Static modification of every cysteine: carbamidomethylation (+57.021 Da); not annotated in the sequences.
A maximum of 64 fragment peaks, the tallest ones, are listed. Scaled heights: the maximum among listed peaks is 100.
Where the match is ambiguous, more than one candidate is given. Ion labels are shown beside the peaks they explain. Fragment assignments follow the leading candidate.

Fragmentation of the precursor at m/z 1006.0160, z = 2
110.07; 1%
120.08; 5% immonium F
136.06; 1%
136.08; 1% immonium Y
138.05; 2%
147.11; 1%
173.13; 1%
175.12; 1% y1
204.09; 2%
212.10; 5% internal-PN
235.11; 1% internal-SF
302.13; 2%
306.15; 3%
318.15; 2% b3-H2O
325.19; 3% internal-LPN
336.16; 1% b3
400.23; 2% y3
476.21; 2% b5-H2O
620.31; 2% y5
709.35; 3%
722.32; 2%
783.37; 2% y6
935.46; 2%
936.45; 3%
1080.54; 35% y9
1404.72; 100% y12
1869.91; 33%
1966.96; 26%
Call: TSFASLPNIPSLYGYPQR [90%]
Mods: none; Formula: C93H139N23O27; Calculated monoisotopic mass: 2010.0211 Da; Share of listed intensity explained: 67%; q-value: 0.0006; From protein: Coatomer subunit alpha (550806, A0A7M7R704); Position in protein: 958-975; Neutral mass: 2010.017 Da

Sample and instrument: Organism of origin: Apis mellifera. Digestion: trypsin. Measurements were performed with Q Exactive as the instrument.